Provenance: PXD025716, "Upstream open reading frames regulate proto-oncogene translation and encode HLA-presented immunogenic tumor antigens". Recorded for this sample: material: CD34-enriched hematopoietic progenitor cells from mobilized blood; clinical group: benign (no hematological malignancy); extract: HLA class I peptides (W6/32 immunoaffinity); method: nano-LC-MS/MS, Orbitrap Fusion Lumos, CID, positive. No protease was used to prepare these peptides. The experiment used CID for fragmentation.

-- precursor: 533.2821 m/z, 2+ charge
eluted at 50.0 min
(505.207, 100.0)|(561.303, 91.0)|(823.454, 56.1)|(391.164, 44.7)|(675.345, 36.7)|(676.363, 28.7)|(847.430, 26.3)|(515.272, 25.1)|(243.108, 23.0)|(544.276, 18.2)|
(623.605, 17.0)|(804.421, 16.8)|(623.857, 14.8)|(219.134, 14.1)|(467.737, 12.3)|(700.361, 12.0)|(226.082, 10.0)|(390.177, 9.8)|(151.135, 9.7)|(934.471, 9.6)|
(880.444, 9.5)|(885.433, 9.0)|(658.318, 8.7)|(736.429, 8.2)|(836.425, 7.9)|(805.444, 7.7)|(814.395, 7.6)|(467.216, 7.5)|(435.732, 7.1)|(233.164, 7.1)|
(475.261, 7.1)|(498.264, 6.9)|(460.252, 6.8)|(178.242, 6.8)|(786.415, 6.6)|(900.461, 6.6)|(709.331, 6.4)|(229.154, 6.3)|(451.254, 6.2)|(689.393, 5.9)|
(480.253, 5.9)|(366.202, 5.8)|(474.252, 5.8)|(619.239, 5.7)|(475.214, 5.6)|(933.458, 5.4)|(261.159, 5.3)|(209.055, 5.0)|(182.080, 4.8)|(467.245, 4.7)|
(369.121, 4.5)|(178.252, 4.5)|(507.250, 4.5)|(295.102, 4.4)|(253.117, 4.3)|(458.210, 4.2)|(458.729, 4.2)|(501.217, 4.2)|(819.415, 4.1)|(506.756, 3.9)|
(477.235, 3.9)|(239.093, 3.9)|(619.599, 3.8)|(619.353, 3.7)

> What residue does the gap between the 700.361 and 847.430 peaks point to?
Observed 147.069, residue mass 147.068, matched to phenylalanine (F).

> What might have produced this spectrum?
NQSEKIFSL - 0.99

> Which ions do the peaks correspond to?
219.134 -> y2, 226.082 -> b2-NH3, 243.108 -> b2, 366.202 -> y3, 458.729 -> b8-H2O²⁺, 467.737 -> b8²⁺, 700.361 -> b6, 736.429 -> y6, 805.444 -> y7-H2O, 823.454 -> y7, 847.430 -> b7
Another precursor seems to contribute: YLGNINPQM(ox) (2+, m/z 533.25): 391.164 -> y3, 505.207 -> y4, 561.303 -> b5, 675.345 -> b6, 900.461 -> b8